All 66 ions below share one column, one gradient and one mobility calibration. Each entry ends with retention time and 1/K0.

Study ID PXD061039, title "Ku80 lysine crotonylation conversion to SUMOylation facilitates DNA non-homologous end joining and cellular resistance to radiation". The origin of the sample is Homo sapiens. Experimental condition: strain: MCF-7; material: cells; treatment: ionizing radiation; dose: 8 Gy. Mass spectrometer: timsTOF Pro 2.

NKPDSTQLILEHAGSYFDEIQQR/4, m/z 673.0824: 55.7 min, 1/K0 0.945
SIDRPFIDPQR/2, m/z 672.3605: 20.8 min, 1/K0 0.980
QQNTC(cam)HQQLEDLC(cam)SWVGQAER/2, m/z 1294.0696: 45.8 min, 1/K0 1.296
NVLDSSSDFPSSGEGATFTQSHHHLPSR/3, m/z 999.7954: 28.8 min, 1/K0 1.047
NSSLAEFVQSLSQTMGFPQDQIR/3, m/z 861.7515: 86.7 min, 1/K0 0.973
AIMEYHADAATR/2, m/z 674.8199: 10.4 min, 1/K0 0.982
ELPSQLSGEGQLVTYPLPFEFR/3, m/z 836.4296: 80.6 min, 1/K0 0.939
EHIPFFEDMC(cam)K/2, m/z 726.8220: 44.7 min, 1/K0 1.002
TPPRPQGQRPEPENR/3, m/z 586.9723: 3.7 min, 1/K0 0.825
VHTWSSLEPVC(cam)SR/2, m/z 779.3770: 23.0 min, 1/K0 1.042
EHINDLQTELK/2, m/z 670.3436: 17.2 min, 1/K0 0.984
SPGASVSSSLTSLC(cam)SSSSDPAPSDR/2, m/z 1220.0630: 35.9 min, 1/K0 1.266
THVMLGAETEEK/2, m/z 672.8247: 8.1 min, 1/K0 0.985
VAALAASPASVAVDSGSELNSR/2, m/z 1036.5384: 42.3 min, 1/K0 1.204
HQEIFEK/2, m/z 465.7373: 3.1 min, 1/K0 0.838
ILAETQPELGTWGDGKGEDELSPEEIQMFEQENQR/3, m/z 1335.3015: 68.0 min, 1/K0 1.152
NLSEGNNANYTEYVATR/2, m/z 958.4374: 27.2 min, 1/K0 1.125
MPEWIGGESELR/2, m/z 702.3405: 44.0 min, 1/K0 0.998
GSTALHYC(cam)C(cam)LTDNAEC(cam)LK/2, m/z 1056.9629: 29.3 min, 1/K0 1.185
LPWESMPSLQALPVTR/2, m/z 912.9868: 72.6 min, 1/K0 1.121
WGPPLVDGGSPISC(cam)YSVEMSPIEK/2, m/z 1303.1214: 74.1 min, 1/K0 1.319
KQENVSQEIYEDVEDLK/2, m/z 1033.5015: 51.5 min, 1/K0 1.213
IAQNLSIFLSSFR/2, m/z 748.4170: 75.1 min, 1/K0 1.043
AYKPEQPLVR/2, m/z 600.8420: 8.9 min, 1/K0 0.922
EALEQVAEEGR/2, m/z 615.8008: 16.5 min, 1/K0 0.913
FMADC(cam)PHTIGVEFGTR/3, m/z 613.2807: 38.4 min, 1/K0 0.857
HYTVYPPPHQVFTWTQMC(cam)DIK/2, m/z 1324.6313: 51.2 min, 1/K0 1.344
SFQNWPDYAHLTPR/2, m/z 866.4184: 43.3 min, 1/K0 1.087
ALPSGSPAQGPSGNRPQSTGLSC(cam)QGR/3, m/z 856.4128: 13.5 min, 1/K0 0.944
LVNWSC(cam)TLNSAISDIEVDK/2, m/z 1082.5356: 77.2 min, 1/K0 1.247
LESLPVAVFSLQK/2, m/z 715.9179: 66.5 min, 1/K0 1.016
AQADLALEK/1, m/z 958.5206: 11.5 min, 1/K0 1.137
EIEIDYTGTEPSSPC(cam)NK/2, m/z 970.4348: 31.0 min, 1/K0 1.155
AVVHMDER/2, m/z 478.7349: 3.1 min, 1/K0 0.845
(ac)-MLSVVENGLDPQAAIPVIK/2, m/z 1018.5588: 87.8 min, 1/K0 1.264
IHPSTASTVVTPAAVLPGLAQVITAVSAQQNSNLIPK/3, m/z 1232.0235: 86.4 min, 1/K0 1.238
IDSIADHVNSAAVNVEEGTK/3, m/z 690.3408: 32.9 min, 1/K0 0.884
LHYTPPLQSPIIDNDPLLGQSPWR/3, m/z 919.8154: 75.0 min, 1/K0 0.990
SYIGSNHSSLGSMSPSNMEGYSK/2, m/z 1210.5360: 30.1 min, 1/K0 1.251
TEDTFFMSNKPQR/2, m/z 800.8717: 19.1 min, 1/K0 1.070
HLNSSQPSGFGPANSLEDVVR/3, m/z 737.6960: 41.3 min, 1/K0 0.908
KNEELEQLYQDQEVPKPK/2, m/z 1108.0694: 26.7 min, 1/K0 1.222
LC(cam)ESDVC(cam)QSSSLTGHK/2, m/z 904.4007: 11.8 min, 1/K0 1.128
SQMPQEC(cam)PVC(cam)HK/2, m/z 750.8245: 6.3 min, 1/K0 1.001
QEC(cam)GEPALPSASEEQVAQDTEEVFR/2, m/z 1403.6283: 60.6 min, 1/K0 1.345
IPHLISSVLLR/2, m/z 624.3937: 48.1 min, 1/K0 0.975
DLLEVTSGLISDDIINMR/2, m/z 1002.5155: 86.3 min, 1/K0 1.194
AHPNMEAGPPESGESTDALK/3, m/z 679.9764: 15.2 min, 1/K0 0.894
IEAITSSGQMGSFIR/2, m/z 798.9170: 44.6 min, 1/K0 1.068
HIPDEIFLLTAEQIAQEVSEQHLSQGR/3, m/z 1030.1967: 83.4 min, 1/K0 1.225
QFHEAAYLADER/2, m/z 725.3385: 15.8 min, 1/K0 1.021
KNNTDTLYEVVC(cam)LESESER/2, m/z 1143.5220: 47.4 min, 1/K0 1.232
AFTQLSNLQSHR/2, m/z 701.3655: 17.8 min, 1/K0 1.012
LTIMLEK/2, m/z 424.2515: 29.5 min, 1/K0 0.781
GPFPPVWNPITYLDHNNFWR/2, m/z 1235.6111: 83.4 min, 1/K0 1.292
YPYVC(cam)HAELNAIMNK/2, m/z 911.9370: 37.4 min, 1/K0 1.145
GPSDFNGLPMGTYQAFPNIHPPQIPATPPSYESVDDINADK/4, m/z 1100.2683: 77.3 min, 1/K0 0.972
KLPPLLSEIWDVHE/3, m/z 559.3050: 76.1 min, 1/K0 0.830
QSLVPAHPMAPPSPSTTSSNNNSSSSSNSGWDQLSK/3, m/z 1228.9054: 40.6 min, 1/K0 1.115
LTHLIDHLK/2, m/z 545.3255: 11.7 min, 1/K0 0.911
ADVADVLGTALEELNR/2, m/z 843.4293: 82.6 min, 1/K0 1.092
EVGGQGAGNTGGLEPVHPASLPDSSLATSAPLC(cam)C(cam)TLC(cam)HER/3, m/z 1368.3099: 52.4 min, 1/K0 1.169
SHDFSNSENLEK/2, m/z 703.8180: 6.7 min, 1/K0 0.981
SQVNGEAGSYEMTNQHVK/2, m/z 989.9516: 9.3 min, 1/K0 1.220
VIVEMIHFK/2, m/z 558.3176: 39.1 min, 1/K0 0.925
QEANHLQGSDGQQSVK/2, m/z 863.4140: 3.7 min, 1/K0 1.062